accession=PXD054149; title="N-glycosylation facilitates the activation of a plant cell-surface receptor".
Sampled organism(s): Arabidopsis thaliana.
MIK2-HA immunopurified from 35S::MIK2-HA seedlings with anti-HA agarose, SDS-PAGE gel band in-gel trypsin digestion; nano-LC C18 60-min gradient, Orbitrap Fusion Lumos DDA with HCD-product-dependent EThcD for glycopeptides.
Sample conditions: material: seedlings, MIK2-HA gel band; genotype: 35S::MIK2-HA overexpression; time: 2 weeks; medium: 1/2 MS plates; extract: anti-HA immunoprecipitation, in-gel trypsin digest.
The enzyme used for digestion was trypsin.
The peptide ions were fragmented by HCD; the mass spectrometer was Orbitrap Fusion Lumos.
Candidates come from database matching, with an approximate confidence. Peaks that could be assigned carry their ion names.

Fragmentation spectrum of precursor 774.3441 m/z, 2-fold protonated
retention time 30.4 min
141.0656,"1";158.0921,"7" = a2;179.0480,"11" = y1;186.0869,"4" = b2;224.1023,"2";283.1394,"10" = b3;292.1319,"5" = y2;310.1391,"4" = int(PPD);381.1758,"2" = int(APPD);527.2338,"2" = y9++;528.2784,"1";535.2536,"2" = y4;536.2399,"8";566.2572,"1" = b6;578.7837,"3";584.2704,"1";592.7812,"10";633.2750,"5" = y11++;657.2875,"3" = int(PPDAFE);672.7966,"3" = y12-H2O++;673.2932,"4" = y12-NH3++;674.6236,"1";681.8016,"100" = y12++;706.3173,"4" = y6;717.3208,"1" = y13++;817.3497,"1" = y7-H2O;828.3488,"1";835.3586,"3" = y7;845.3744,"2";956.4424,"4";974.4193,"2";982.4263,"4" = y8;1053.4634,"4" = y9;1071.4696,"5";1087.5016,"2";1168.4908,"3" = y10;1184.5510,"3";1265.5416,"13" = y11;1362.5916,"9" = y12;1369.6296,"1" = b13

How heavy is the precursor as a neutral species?
That works out to 1546.674 Da: (m/z − 1.00728) × 2.

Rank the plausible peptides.
NAPPDAFEGNKDLC(cam) (prob. 99%)

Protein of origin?
MDIS1-interacting receptor like kinase 2 (MIK2, Q8VZG8), residues 670 to 683 (not unique: other genes encoding it, 4).